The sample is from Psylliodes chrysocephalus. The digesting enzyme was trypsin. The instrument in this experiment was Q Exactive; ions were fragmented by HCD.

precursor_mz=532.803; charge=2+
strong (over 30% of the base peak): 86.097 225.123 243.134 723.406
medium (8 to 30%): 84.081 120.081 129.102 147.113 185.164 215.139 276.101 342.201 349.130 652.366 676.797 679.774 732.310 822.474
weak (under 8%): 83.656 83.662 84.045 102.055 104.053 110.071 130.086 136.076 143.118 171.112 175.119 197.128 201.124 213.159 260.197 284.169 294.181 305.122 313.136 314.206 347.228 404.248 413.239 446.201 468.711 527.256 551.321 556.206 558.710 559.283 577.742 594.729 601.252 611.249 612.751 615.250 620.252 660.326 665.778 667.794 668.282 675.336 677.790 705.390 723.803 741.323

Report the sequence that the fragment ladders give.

The precursor appears at m/z 532.803 with charge 2+; its neutral mass is 1063.591 Da.

With water plus a proton (19.018) as the starting point, the y ladder from the C-terminus reads:
y1 147.113: +128.095 = K
y2 260.197: +113.084 = L/I
y3 347.228: +87.031 = S
y4 404.248: +57.020 = G
y5 551.321: +147.073 = F
y6 652.366: +101.045 = T
y7 723.406: +71.040 = A
y8 822.474: +99.068 = V
Step from the last y ion to MH+: 242.12 = maybe E + L/I, or K + N; order not shown

We read the b series from the N-terminus, starting from a proton (1.007):
b2 243.134: +242.127 = maybe E + L/I, or K + N; order not shown
b3 342.201: +99.067 = V
b4 413.239: +71.038 = A

That gives [gap 242.127]VATFGSLK; these steps do not settle the rest. Leu and Ile weigh the same, so both are written L.

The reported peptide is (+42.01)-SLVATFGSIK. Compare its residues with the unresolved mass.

Gap 242.127 -> (+42.01)-SL (242.127)
The whole peptide comes to 1063.591 Da, against 1063.591 measured.

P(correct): 0.99
Explained peaks:
- y1, 147.113
- y2, 260.197
- y3, 347.228
- y4, 404.248
- y5, 551.321
- y6, 652.366
- y7, 723.406
- y8, 822.474
- b2, 243.134
- b3, 342.201
- b4, 413.239
- y1-H2O, 129.102
- y1-NH3, 130.086
- y7-H2O, 705.390
- b2-H2O, 225.123
- a1, 102.055
- a2, 215.139
- a3, 314.206
- int. VA-CO, 143.118
- int. VA, 171.112
- int. LV-CO, 185.164
- int. SI, 201.124
- int. LV, 213.159
- imm. K-NH3, 84.081
- imm. L/I, 86.097
- imm. F, 120.081